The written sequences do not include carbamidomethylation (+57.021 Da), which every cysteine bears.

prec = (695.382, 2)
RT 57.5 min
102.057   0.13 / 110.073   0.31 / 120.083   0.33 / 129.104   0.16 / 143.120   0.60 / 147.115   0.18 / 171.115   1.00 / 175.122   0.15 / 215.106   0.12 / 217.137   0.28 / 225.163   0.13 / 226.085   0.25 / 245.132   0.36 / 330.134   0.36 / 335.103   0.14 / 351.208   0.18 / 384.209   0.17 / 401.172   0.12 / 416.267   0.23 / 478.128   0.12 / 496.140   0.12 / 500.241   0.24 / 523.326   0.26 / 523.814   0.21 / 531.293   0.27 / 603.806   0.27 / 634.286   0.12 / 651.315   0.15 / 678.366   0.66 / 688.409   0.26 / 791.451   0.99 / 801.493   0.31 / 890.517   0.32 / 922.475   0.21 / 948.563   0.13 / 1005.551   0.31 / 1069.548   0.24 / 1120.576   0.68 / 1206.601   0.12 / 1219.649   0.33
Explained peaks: 171.115: b2 | 791.451: y6 | 1120.576: y9 | 678.366: y5 | 143.120: a2 | 330.134: int(VDD) | 1219.649: y10 | 120.083: imm(F) | 890.517: y7 | 1005.551: y8 | 531.293: y4 | 500.241: b5 | 416.267: y3 | 175.122: y1 | 215.106: int(VD) | 401.172: int(AVDD)
Top candidate: VAVDDVLFDQLR
Estimated probability: 0.99
Chemical formula: C62H100N16O20 | Theoretical neutral mass: 1388.7300 Da | Intensity explained: 58% | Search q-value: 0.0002 | Protein's organism: Carnobacterium maltaromaticum | Neutral mass: 1388.749 Da | Order not fixed by the main ion series: V1-A2, Q10-L11
Probably mixed in: ENGDDVFVHFSAIQGDGFK, 3+, precursor 694.67. Ions: 147.115: y1 | 351.208: y3 | 651.315: y6 | 922.475: y9 | 1069.548: y10 | 1206.601: y11

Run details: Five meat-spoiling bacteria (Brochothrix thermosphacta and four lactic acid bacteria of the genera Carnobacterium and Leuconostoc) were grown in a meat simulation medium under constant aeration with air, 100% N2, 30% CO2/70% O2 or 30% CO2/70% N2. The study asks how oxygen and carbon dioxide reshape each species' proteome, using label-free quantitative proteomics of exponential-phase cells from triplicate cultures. The digestion used trypsin. Measured on Q Exactive HF-X (HCD).